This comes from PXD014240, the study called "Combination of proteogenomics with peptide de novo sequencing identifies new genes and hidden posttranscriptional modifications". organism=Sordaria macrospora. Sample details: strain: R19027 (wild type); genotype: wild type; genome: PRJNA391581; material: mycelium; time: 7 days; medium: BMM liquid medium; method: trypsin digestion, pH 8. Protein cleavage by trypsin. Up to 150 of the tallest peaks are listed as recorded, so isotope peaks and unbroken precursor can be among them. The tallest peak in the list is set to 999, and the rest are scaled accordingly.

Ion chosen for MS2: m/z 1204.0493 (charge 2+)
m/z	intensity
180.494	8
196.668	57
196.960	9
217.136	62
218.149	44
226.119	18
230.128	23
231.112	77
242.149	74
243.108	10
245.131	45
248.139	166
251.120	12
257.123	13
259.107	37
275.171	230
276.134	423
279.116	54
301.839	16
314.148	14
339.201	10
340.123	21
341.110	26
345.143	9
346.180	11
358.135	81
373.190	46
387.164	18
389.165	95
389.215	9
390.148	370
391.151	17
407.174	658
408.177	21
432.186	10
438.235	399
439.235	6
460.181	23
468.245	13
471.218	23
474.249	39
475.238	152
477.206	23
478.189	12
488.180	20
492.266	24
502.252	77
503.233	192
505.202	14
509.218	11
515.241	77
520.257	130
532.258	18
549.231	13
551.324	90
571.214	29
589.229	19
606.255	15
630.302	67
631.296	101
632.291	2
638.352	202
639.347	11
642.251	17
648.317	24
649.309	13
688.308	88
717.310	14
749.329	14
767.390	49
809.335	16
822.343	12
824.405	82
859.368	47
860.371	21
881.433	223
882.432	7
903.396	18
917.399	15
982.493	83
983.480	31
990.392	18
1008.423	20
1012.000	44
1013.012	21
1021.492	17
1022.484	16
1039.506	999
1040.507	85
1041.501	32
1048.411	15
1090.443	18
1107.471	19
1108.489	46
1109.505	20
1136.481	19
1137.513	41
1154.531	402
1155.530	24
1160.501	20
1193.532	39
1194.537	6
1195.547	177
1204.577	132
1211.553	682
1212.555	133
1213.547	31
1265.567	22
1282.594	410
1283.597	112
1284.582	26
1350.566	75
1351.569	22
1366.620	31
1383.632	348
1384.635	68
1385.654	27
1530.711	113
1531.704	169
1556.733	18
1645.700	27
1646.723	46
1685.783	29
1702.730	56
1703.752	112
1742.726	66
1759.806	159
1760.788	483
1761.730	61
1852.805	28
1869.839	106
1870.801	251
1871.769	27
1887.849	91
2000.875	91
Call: QFMIQGGDFTAGN[Deamidated]GTGGESIYGAK [very high]
Mods: deamidation on N13; Chemical formula: C104H155N27O37S; Theoretical neutral mass: 2406.0798 Da; Precursor mass error: +1.8 ppm; Explained intensity: 78%; Bond coverage: 20 of 23; Source protein: peptidylprolyl isomerase (SMACR_06278, A0A8S9A301); Residues: 74-97; Residues the ladder does not order: Q1-F2, G7-D8, A23-K24
Assignments: 217.136 int(MI-CO), 218.149 y_2, 242.149 int(IQ), 243.108 int(QGG), 245.131 int(MI), 248.139 a_2, 251.120 int(FM-CO), 259.107 b_2-NH3, 275.171 y_3, 276.134 b_2, 279.116 int(FM), 358.135 int(QGGD), 373.190 int(MIQ), 389.165 b_3-H2O, 390.148 b_3-NH3, 391.151 b_3-NH3 13C, 407.174 b_3, 408.177 b_3 13C, 438.235 y_4, 439.235 y_4 13C, 492.266 a_4, 502.252 b_4-H2O, 503.233 b_4-NH3, 520.257 b_4, 551.324 y_5, 630.302 b_5-H2O, 631.296 b_5-NH3, 638.352 y_6, 648.317 b_5, 688.308 b_6-NH3, 767.390 y_7, 824.405 y_8, 859.368 b_8-H2O, 860.371 b_8-H2O 13C, 881.433 y_9, 882.432 y_9 13C, 982.493 y_10, 1021.492 y_11-H2O, 1039.506 y_11, 1040.507 y_11 13C, 1108.489 b_10-NH3, 1137.513 y_12-NH3, 1154.531 y_12, 1155.530 y_12 13C, 1193.532 y_13-H2O, 1194.537 y_13-H2O 13C, 1195.547 prec-NH3++, 1211.553 y_13, 1212.555 y_13 13C, 1265.567 y_14-NH3, 1282.594 y_14, 1283.597 y_14 13C, 1350.566 b_13-H2O, 1351.569 b_13-H2O 13C, 1366.620 y_15-NH3, 1383.632 y_15, 1384.635 y_15 13C, 1530.711 y_16, 1531.704 y_16 13C, 1702.730 y_18, 1742.726 y_19-NH3, 1869.839 y_20-H2O, 1870.801 y_20-NH3, 1887.849 y_20